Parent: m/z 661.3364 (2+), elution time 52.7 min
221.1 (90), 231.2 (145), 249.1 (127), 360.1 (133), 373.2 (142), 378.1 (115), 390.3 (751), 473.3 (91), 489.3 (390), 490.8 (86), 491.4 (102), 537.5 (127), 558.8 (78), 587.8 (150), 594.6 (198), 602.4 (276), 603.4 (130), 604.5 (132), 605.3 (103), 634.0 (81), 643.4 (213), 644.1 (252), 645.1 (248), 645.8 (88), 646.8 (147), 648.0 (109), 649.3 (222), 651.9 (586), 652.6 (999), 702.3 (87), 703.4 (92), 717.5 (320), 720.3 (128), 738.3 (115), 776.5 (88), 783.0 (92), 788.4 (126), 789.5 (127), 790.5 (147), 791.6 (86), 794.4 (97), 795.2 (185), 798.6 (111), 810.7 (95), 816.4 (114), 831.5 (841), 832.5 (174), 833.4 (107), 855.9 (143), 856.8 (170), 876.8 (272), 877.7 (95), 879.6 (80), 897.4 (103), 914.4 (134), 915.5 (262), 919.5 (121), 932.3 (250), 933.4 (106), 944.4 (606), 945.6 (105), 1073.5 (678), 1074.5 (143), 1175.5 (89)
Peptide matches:
* FTELNDLVNEK 0.99
Calculated monoisotopic mass: 1320.6561 Da | Share of listed intensity explained: 62% | Bond coverage: 9 of 10 | Order taken from the database: N9-E10
Peak labels:
221.1 (90) "a2", 231.2 (145) "b2-H2O", 249.1 (127) "b2", 360.1 (133) "b3-H2O", 373.2 (142) "y3-NH3", 378.1 (115) "b3", 390.3 (751) "y3", 473.3 (91) "b4-H2O", 489.3 (390) "y4", 490.8 (86) "?", 491.4 (102) "b4", 537.5 (127) "y9++", 558.8 (78) "?", 587.8 (150) "y10++", 594.6 (198) "?", 602.4 (276) "y5", 603.4 (130) "y5 iso1", 604.5 (132) "?", 605.3 (103) "?", 634.0 (81) "?", 643.4 (213) "?", 644.1 (252) "?", 645.1 (248) "?", 645.8 (88) "?", 646.8 (147) "?", 648.0 (109) "?", 649.3 (222) "?", 651.9 (586) "?", 652.6 (999) "prec-H2O++", 702.3 (87) "b6-H2O", 703.4 (92) "b6-NH3", 717.5 (320) "y6", 720.3 (128) "b6", 738.3 (115) "?", 776.5 (88) "?", 783.0 (92) "?", 788.4 (126) "?", 789.5 (127) "?", 790.5 (147) "?", 791.6 (86) "?", 794.4 (97) "?", 795.2 (185) "?", 798.6 (111) "?", 810.7 (95) "?", 816.4 (114) "b7-NH3", 831.5 (841) "y7", 832.5 (174) "y7 iso1", 833.4 (107) "?", 855.9 (143) "?", 856.8 (170) "?", 876.8 (272) "?", 877.7 (95) "?", 879.6 (80) "?", 897.4 (103) "?", 914.4 (134) "b8-H2O", 915.5 (262) "b8-NH3", 919.5 (121) "?", 932.3 (250) "b8", 933.4 (106) "b8 iso1", 944.4 (606) "y8", 945.6 (105) "y8 iso1", 1073.5 (678) "y9", 1074.5 (143) "y9 iso1", 1175.5 (89) "b10"

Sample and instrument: Taxon: Magallana gigas. Conditions of this sample: material: gill mitochondria. The enzyme used for digestion was trypsin. MS/MS fragmentation: CID. Fragment m/z values are accurate only to about 0.5.